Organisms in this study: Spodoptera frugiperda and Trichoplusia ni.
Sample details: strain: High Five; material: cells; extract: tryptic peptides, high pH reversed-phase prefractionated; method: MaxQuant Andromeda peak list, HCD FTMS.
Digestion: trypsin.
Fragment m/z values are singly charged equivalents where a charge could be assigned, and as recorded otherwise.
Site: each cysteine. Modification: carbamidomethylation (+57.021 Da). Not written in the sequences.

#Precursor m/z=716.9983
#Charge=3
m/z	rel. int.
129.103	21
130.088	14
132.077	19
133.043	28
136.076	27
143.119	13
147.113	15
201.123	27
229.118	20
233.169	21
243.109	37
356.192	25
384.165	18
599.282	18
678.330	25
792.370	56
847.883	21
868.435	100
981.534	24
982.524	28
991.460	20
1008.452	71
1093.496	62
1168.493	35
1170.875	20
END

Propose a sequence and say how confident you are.
NQLVHFEICSENSEDSLK [very high]

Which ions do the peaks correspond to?
868.435	b7
1008.452	y9
792.370	y7
243.109	b2
1168.493	y10
133.043	immonium C(cam)
201.123	int SL
678.330	y6
356.192	b3
981.534	b8
847.883	y14++
129.103	y1-H2O
147.113	y1
130.088	y1-NH3